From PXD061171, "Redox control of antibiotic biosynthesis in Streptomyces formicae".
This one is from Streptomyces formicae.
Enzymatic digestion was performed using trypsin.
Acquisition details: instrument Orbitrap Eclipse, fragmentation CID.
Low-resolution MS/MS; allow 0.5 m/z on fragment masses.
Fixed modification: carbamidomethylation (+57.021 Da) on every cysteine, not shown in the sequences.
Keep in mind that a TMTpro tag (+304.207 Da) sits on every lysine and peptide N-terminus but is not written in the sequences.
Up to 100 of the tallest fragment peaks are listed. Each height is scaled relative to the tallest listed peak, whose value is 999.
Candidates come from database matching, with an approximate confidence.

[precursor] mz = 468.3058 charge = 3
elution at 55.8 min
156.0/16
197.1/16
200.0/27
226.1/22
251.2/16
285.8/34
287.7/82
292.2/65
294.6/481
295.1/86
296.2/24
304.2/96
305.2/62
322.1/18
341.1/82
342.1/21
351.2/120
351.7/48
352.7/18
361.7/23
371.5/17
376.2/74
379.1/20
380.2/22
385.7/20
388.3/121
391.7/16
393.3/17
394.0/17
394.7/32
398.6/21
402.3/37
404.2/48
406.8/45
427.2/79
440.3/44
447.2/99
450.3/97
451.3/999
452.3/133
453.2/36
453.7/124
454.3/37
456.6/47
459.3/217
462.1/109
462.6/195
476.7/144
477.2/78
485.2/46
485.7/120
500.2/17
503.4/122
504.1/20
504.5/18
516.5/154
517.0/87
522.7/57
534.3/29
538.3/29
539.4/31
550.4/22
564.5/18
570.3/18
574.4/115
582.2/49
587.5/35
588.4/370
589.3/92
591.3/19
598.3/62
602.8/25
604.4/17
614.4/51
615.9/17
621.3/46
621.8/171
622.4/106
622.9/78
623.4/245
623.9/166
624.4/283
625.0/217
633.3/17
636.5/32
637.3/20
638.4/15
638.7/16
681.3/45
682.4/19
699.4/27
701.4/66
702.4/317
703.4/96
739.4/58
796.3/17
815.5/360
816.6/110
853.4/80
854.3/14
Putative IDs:
#1 VVAQLHK (99%)
Mods: only the fixed ones | Calculated mass: 1401.8953 Da | Error: +0.2 ppm | Backbone bonds with an ion: 6 of 6 | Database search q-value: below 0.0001 | Protein match: Putative DNA-binding protein (KY5_4436, A0A291QD93) | Stretches of unproven order: none
Peak identities:
| m/z | ion |
|---|---|
| 451.3 | y1 |
| 588.4 | y2 |
| 294.6 | y2++ |
| 701.4 | y3 |
| 404.2 | b1 |
| 503.4 | b2 |
| 574.4 | b3 |
| 702.4 | b4 |
| 815.5 | b5 |
| 476.7 | b6++ |
| 462.6 | precursor-H2O+++ |
| 452.3 | y1 iso1 |
| 589.3 | y2 iso1 |
| 703.4 | b4 iso1 |
| 816.6 | b5 iso1 |